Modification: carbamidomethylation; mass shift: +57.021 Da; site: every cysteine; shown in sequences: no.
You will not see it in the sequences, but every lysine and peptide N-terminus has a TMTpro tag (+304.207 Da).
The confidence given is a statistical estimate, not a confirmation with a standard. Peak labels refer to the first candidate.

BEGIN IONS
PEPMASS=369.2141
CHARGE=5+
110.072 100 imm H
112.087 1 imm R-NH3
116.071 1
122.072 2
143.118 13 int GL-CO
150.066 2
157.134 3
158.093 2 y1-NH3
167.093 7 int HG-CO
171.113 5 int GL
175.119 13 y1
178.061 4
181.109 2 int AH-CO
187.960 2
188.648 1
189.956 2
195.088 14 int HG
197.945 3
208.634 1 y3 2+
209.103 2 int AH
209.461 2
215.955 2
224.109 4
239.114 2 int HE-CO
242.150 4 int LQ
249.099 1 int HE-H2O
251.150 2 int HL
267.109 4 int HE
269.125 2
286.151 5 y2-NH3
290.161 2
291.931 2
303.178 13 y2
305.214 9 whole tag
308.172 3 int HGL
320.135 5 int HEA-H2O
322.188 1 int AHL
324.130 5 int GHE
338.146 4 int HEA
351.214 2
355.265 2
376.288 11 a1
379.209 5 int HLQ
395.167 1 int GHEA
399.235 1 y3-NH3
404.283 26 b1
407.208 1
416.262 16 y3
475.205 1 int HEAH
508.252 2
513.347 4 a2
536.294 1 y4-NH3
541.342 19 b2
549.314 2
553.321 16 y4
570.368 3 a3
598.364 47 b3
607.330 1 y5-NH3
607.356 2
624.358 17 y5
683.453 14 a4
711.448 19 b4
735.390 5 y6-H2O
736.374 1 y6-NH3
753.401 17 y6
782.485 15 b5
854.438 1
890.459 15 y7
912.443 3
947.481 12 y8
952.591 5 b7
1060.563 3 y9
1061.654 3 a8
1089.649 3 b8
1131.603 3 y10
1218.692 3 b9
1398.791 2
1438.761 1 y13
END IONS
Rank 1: VHGLALGHEAHLQR (99%)
Modifications: only the fixed ones
Formula: C75[13C]7H133N25[15N]2O21
Theoretical neutral mass: 1841.0345 Da
Share of listed intensity explained: 91%
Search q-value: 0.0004
Protein: EMILIN-3 (EMILIN3, Q9NT22)
Precursor neutral mass: 1841.034 Da
Residues whose order the peaks leave open: none

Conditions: Species: Homo sapiens. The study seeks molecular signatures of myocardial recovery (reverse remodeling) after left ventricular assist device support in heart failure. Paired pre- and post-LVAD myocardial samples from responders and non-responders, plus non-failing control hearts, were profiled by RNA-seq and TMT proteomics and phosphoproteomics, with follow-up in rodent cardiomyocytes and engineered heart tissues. The enzyme used for digestion was trypsin. Instrument used: Q Exactive HF-X. Where isotope peaks gave a fragment's charge, it was converted to its singly charged m/z.